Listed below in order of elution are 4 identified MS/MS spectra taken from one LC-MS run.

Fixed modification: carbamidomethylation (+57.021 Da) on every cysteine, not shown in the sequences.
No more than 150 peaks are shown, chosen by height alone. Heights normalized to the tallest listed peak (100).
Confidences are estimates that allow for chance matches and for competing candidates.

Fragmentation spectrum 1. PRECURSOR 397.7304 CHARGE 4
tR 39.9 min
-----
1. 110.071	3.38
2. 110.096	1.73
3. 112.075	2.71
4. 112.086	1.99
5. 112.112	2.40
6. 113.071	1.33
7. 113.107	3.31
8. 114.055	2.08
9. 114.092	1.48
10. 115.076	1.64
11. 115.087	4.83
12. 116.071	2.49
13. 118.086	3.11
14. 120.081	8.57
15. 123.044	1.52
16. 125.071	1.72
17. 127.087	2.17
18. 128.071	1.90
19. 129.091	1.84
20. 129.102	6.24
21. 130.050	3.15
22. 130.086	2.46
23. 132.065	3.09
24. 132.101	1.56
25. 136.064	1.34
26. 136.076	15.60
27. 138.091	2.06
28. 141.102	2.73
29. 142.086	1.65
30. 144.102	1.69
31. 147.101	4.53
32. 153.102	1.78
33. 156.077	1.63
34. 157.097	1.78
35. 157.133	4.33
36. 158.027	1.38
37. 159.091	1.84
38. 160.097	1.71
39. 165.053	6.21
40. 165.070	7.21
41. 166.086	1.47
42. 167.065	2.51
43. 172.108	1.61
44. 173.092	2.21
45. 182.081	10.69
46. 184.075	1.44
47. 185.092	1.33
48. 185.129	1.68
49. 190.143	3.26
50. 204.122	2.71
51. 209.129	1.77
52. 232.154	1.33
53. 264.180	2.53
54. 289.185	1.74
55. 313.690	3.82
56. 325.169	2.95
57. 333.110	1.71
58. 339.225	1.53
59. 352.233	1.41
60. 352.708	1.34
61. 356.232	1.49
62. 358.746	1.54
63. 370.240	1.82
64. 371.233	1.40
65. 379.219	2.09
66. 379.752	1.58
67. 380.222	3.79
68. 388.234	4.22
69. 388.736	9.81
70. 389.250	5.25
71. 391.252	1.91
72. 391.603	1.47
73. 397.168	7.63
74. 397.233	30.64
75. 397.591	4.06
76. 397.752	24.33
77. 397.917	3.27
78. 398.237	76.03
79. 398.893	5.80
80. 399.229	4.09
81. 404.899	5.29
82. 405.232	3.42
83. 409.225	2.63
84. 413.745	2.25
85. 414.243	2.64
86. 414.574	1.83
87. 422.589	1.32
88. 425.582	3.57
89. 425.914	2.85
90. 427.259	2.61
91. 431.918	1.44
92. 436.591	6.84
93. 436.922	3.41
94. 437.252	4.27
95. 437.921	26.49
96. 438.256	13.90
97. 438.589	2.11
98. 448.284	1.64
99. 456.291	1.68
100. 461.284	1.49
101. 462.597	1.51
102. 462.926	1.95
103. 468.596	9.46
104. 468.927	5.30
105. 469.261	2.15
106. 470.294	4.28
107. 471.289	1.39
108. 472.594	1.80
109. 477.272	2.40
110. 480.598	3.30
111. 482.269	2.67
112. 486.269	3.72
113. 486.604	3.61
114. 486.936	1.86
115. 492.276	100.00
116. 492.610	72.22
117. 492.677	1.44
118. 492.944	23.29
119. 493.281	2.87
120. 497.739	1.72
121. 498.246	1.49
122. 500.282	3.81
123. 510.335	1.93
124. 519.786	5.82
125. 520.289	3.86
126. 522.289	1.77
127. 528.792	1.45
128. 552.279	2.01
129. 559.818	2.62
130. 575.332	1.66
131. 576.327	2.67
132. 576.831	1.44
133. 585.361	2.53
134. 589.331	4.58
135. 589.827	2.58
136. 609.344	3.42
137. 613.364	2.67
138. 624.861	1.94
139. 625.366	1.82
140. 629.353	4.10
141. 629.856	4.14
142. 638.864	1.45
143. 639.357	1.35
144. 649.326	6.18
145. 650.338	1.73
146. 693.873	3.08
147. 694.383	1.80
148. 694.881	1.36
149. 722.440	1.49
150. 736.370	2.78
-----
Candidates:
1. LAERLRISPDRVY [high]
Matched peaks:
m/z 182.08: y1
m/z 437.25: y3
m/z 552.28: y4
m/z 649.33: y5
m/z 325.17: y5++
m/z 736.37: y6
m/z 559.82: y9++
m/z 425.58: y10+++
m/z 468.60: y11+++
m/z 492.28: y12+++
m/z 185.13: b2
m/z 470.29: b8++
m/z 576.33: b10++
m/z 436.59: b11+++
m/z 629.35: y10-NH3++
m/z 693.87: y11-NH3++
m/z 722.44: b6-NH3
m/z 461.28: b8-H2O++
m/z 157.13: a2
m/z 157.10: internal-SP-CO
m/z 185.09: internal-SP
m/z 112.09: imm R-NH3
m/z 136.08: imm Y
m/z 425.91: y10+++ M+1
m/z 436.92: b11+++ M+1
m/z 468.93: y11+++ M+1
m/z 469.26: y11+++ M+2
m/z 492.61: y12+++ M+1
m/z 492.94: y12+++ M+2
m/z 493.28: y12+++ M+3
m/z 576.83: b10++ M+1
m/z 629.86: y10-NH3++ M+1

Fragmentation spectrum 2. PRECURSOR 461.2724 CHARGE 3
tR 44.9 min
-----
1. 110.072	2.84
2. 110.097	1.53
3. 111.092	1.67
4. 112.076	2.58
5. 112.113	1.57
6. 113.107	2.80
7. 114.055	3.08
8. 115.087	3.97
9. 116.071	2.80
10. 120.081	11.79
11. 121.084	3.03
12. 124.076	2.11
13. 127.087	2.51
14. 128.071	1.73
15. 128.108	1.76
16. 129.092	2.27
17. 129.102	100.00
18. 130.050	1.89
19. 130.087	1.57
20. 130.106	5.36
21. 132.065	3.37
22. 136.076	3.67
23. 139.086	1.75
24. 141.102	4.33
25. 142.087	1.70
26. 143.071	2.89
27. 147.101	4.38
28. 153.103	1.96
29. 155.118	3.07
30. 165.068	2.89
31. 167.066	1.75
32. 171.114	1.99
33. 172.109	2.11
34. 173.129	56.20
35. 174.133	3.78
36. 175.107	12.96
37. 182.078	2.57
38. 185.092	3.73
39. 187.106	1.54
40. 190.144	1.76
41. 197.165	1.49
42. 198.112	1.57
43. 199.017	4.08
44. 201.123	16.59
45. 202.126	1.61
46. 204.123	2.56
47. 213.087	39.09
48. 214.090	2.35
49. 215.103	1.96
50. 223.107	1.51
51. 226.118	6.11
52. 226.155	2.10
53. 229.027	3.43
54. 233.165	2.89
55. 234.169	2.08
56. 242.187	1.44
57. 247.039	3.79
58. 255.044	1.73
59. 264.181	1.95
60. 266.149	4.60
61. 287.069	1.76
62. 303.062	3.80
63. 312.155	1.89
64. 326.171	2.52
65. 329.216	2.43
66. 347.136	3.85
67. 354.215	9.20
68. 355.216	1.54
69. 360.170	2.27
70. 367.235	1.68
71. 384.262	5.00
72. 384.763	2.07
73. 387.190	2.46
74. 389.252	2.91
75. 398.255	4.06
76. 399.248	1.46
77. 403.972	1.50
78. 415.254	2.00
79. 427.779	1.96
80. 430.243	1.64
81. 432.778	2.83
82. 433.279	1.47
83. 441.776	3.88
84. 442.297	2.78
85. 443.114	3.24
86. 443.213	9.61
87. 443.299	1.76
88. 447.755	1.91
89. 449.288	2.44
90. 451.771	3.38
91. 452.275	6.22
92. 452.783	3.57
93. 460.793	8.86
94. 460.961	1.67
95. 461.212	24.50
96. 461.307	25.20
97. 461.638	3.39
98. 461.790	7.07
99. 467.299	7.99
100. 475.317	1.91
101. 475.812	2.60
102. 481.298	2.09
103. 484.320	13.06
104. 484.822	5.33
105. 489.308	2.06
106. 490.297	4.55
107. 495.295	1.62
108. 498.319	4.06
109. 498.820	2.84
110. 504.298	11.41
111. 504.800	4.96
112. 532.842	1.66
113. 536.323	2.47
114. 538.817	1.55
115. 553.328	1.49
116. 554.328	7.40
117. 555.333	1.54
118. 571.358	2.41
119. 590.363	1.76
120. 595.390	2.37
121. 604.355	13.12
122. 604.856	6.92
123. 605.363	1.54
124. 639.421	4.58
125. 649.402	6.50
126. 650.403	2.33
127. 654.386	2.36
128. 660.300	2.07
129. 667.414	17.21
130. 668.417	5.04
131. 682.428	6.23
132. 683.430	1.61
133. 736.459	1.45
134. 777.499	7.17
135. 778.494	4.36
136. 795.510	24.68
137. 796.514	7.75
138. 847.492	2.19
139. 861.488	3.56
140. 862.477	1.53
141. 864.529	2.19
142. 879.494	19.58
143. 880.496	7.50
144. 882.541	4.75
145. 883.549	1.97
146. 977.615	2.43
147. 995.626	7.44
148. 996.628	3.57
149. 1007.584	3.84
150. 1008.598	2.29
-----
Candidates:
1. SIKPQKISIPDVG [high]
Matched peaks:
m/z 175.11: y2
m/z 387.19: y4
m/z 201.12: b2
m/z 329.22: b3
m/z 554.33: b5
m/z 682.43: b6
m/z 795.51: b7
m/z 398.26: b7++
m/z 882.54: b8
m/z 441.78: b8++
m/z 995.63: b9
m/z 498.32: b9++
m/z 604.36: b11++
m/z 536.32: b5-H2O
m/z 777.50: b7-H2O
m/z 389.25: b7-H2O++
m/z 864.53: b8-H2O
m/z 977.62: b9-H2O
m/z 489.31: b9-H2O++
m/z 173.13: a2
m/z 312.16: internal-PDV
m/z 326.17: internal-IPD
m/z 354.22: internal-KPQ
m/z 467.30: internal-IKPQ
m/z 667.41: internal-PQKISI
m/z 174.13: a2 M+1
m/z 202.13: b2 M+1
m/z 355.22: internal-KPQ M+1
m/z 498.82: b9++ M+1
m/z 555.33: b5 M+1
m/z 604.86: b11++ M+1
m/z 605.36: b11++ M+2
m/z 668.42: internal-PQKISI M+1
m/z 683.43: b6 M+1
m/z 796.51: b7 M+1
m/z 883.55: b8 M+1
m/z 996.63: b9 M+1

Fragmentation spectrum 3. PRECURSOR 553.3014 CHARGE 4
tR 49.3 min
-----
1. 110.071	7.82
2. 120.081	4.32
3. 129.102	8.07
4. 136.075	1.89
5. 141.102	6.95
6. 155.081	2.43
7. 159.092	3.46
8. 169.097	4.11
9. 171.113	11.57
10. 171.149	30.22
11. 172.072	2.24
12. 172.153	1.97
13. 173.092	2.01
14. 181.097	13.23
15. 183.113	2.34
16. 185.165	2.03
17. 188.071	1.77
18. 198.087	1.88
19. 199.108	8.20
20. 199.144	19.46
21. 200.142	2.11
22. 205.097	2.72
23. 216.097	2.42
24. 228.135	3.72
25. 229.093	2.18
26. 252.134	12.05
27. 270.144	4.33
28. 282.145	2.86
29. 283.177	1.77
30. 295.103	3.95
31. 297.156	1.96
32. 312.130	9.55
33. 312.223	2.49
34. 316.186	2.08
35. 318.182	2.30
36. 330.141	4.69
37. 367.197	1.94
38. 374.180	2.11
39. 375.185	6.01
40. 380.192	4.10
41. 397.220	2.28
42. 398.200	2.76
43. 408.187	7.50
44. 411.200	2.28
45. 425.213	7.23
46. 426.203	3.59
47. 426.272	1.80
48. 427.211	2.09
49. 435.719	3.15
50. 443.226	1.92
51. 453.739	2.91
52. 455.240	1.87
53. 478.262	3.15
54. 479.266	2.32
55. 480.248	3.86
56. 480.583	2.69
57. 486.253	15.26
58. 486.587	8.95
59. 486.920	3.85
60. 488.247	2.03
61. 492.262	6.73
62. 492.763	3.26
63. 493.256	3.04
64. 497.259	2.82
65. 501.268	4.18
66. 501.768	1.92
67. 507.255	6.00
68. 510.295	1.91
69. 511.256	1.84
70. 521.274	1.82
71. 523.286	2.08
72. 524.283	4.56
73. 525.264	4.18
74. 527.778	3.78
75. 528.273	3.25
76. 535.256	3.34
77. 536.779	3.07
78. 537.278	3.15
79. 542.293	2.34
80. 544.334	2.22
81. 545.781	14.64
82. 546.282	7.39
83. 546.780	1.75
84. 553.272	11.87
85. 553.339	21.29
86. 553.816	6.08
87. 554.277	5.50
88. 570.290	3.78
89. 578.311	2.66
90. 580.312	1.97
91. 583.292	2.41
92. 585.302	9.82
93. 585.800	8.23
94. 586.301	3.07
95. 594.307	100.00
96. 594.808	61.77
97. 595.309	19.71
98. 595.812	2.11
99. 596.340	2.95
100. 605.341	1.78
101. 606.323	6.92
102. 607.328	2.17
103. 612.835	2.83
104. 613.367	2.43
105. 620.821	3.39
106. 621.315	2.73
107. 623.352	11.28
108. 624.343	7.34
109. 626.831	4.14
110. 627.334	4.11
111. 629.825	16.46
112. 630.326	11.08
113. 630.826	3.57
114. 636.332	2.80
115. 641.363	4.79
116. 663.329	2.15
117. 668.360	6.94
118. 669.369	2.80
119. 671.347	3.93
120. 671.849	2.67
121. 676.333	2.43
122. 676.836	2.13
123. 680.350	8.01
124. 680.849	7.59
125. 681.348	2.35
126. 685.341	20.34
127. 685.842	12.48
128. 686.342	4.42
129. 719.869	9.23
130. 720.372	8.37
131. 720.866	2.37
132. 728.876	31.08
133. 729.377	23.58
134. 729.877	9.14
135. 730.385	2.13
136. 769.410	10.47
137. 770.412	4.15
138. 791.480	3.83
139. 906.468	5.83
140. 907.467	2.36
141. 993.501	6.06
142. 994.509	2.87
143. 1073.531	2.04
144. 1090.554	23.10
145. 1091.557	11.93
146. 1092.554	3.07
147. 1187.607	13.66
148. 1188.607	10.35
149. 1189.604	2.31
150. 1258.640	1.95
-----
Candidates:
1. VVLNGGTIPTAPPSHTGRHLW [high]
Matched peaks:
m/z 205.10: y1
m/z 318.18: y2
m/z 455.24: y3
m/z 668.36: y5
m/z 769.41: y6
m/z 906.47: y7
m/z 453.74: y7++
m/z 993.50: y8
m/z 497.26: y8++
m/z 1090.55: y9
m/z 545.78: y9++
m/z 1187.61: y10
m/z 594.31: y10++
m/z 1258.64: y11
m/z 629.83: y11++
m/z 680.35: y12++
m/z 728.88: y13++
m/z 486.25: y13+++
m/z 671.35: y19+++
m/z 199.14: b2
m/z 426.27: b4
m/z 641.36: b7
m/z 488.25: y8-H2O++
m/z 1073.53: y9-NH3
m/z 536.78: y9-H2O++
m/z 585.30: y10-H2O++
m/z 620.82: y11-H2O++
m/z 621.32: y11-NH3++
m/z 719.87: y13-H2O++
m/z 523.29: b6-NH3
m/z 623.35: b7-H2O
m/z 171.15: a2
m/z 613.37: a7
m/z 141.10: internal-AP-CO
m/z 155.08: internal-TA-H2O
m/z 169.10: internal-AP
m/z 171.11: internal-PT-CO
m/z 172.07: internal-NG
m/z 173.09: internal-TA
m/z 181.10: internal-PT-H2O
m/z 198.09: internal-GGT-H2O
m/z 199.11: internal-PT
m/z 216.10: internal-GGT
m/z 228.14: internal-LN
m/z 229.09: internal-NGG
m/z 252.13: internal-PTA-H2O
m/z 270.14: internal-PTA
m/z 282.15: internal-PPS
m/z 330.14: internal-NGGT
m/z 367.20: internal-PTAP
m/z 110.07: imm H
m/z 159.09: imm W
m/z 172.15: a2 M+1
m/z 486.59: y13+++ M+1
m/z 486.92: y13+++ M+2
m/z 537.28: y9-H2O++ M+1
m/z 546.28: y9++ M+1
m/z 546.78: y9++ M+2
m/z 585.80: y10-H2O++ M+1
m/z 586.30: y10-H2O++ M+2
m/z 594.81: y10++ M+1
m/z 595.31: y10++ M+2
m/z 595.81: y10++ M+3
m/z 630.33: y11++ M+1
m/z 630.83: y11++ M+2
m/z 669.37: y5 M+1
m/z 680.85: y12++ M+1
m/z 681.35: y12++ M+2
m/z 720.37: y13-H2O++ M+1
m/z 729.38: y13++ M+1
m/z 729.88: y13++ M+2
m/z 770.41: y6 M+1
m/z 907.47: y7 M+1
m/z 994.51: y8 M+1
m/z 1091.56: y9 M+1
m/z 1092.55: y9 M+2
m/z 1188.61: y10 M+1
m/z 1189.60: y10 M+2

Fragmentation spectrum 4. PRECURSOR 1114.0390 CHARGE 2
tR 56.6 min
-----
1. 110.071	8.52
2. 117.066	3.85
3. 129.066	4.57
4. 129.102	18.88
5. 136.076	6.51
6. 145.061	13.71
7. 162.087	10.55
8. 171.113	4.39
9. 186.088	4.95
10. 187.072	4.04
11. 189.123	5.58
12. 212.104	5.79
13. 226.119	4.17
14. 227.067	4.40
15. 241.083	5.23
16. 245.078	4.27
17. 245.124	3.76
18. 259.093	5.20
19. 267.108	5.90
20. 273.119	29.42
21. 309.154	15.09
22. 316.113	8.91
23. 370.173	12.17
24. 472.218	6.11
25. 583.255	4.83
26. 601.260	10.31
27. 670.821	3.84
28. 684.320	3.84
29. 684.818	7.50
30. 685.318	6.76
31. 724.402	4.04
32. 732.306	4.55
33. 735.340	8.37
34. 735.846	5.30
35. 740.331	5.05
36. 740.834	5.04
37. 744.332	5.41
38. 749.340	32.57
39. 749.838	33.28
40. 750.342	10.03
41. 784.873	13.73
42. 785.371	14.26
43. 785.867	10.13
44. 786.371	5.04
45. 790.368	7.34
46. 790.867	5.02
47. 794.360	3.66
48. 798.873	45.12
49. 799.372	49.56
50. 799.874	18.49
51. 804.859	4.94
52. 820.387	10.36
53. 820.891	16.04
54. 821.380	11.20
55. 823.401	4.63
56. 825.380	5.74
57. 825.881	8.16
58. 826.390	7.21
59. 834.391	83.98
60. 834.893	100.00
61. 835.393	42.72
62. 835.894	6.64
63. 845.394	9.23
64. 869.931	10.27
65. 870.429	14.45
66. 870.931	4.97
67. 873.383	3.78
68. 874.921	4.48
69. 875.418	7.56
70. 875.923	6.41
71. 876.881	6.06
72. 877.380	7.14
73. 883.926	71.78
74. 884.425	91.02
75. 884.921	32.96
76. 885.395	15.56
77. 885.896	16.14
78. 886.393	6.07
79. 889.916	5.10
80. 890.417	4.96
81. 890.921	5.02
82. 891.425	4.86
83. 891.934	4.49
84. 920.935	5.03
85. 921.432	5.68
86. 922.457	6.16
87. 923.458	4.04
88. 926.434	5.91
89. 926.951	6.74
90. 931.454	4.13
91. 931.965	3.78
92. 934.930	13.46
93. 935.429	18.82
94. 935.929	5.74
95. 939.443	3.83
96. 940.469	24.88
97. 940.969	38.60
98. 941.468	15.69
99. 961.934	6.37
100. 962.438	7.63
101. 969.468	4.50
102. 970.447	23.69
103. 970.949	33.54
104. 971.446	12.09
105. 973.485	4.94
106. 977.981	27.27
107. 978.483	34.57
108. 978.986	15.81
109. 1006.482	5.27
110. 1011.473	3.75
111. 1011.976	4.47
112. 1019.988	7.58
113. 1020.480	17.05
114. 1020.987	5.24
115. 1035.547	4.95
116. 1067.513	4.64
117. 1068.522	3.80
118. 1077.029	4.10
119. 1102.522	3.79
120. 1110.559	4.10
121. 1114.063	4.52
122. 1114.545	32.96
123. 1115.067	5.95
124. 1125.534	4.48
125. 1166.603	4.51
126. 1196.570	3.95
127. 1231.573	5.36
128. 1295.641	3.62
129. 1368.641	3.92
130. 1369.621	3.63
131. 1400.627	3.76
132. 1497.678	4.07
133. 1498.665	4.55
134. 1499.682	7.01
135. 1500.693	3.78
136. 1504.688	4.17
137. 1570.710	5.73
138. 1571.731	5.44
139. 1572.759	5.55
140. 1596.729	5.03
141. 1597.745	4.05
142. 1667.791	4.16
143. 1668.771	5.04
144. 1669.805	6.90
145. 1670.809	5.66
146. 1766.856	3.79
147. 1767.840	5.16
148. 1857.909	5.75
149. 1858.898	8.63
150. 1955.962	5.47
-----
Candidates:
1. SGQPPNYEMLKEEHEVAVLG [high]
Matched peaks:
m/z 189.12: y2
m/z 724.40: y7
m/z 1857.91: y16
m/z 977.98: y17++
m/z 145.06: b2
m/z 273.12: b3
m/z 370.17: b4
m/z 744.33: b7
m/z 873.38: b8
m/z 885.40: b15++
m/z 934.93: b16++
m/z 970.45: b17++
m/z 1019.99: b18++
m/z 171.11: y2-H2O
m/z 920.94: y16-NH3++
m/z 969.47: y17-NH3++
m/z 876.88: b15-NH3++
m/z 961.93: b17-NH3++
m/z 1011.47: b18-NH3++
m/z 1067.51: b19-H2O++
m/z 117.07: a2
m/z 245.12: a3
m/z 110.07: imm H
m/z 136.08: imm Y
m/z 877.38: b15-NH3++ M+1
m/z 885.90: b15++ M+1
m/z 886.39: b15++ M+2
m/z 921.43: y16-NH3++ M+1
m/z 935.43: b16++ M+1
m/z 935.93: b16++ M+2
m/z 962.44: b17-NH3++ M+1
m/z 970.95: b17++ M+1
m/z 971.45: b17++ M+2
m/z 978.48: y17++ M+1
m/z 978.99: y17++ M+2
m/z 1011.98: b18-NH3++ M+1
m/z 1858.90: y16 M+1

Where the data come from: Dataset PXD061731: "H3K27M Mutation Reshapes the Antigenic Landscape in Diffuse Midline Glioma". organism=Homo sapiens. Conditions of this sample: strain: BT245; material: cells; genotype: H3K27M knockout (mutant H3F3A allele disrupted); health: diffuse midline glioma, H3K27-altered; treatment: untreated; medium: tumour stem medium; extract: HLA class I immunoprecipitation (W6/32). The peptides were analyzed without enzymatic digestion. The spectra come from Orbitrap Exploris 480, and fragmentation was by HCD.